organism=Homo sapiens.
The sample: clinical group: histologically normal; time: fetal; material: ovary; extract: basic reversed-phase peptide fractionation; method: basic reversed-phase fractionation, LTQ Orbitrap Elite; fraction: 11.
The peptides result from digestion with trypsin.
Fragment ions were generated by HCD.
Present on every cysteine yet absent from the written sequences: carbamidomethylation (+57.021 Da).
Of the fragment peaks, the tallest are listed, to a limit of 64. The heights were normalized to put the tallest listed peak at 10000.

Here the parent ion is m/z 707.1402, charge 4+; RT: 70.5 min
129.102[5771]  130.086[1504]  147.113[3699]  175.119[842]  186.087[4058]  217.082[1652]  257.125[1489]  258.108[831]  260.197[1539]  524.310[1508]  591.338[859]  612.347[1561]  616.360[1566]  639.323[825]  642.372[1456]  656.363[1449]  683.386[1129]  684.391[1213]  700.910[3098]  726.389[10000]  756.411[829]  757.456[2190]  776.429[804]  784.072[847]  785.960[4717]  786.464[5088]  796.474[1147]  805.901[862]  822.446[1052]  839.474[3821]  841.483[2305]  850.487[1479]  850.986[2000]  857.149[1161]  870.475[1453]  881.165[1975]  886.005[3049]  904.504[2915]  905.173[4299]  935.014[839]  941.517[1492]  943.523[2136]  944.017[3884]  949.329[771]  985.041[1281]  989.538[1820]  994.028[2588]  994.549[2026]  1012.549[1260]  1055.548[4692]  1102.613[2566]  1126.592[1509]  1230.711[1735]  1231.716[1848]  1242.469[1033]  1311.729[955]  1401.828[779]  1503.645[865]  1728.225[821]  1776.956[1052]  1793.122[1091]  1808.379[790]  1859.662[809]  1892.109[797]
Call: (carb)-AAALRAEITDAEGLGLKLEDRETVIK
Assignment confidence: 99%
Runners-up: nothing close
Modified residues: carbamylation on the N-terminus
Chemical formula: C121H209N35O42
Calculated mass: 2824.5294 Da
Share of listed intensity explained: 69%
Backbone bonds with an ion: 16 of 25
Source protein: Dynactin subunit 1 (DCTN1, Q14203)
Position in protein: 928-953
Precursor neutral mass: 2824.532 Da
Peak assignments:
y1 147.113
y2 260.197
y8 989.538
y9 1102.613
y10 1230.711
y12(2+) 700.910
y13(2+) 757.456
y14(2+) 785.960
y14(3+) 524.310
y15(2+) 850.487
y16(2+) 886.005
y17(2+) 943.523
y23(3+) 857.149
y25(3+) 904.504
b2 186.087
b3 257.125
b7 726.389
b8 839.474
b10 1055.548
b11 1126.592
y1-H2O 129.102
y1-NH3 130.086
y15-H2O(2+) 841.483
y17-NH3(2+) 935.014
y18-H2O(2+) 985.041
y24-H2O(2+) 1311.729
b8-NH3 822.446
int TD 217.082
int AEG 258.108
y14(2+) M+1 786.464
y15(2+) M+1 850.986
y17(2+) M+1 944.017
y10 M+1 1231.716